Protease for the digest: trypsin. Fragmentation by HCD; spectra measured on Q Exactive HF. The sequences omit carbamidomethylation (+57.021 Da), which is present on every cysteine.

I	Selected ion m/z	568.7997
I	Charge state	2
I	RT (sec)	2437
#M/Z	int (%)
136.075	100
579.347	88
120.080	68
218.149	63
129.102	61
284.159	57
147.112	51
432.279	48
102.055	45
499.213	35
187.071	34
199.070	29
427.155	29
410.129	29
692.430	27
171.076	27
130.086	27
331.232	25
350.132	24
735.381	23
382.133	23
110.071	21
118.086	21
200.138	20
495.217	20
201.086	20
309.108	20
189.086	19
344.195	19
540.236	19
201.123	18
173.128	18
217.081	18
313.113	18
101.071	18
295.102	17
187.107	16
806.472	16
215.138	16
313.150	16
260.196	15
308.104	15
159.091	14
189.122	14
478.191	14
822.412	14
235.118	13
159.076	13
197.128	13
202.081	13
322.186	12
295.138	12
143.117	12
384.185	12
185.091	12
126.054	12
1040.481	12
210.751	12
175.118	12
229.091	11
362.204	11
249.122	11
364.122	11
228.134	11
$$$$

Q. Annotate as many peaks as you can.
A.
147.112 y1 +K
218.149 y2 +A
331.232 y3 +I
432.279 y4 +T
579.347 y5 +F
692.430 y6 +I
806.472 y7 +N
217.081 b2 +ES
129.102 y1-H2O
130.086 y1-NH3
200.138 y2-H2O
201.123 y2-NH3
199.070 b2-H2O
313.113 b3-H2O
427.155 b4-H2O
540.236 b5-H2O
102.055 a1
189.086 a2
344.195 IFT-H2O internal
362.204 IFT internal
120.080 immonium F

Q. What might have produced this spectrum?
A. ESNNIFTIAK
Probability: 0.99
Could also be: nothing close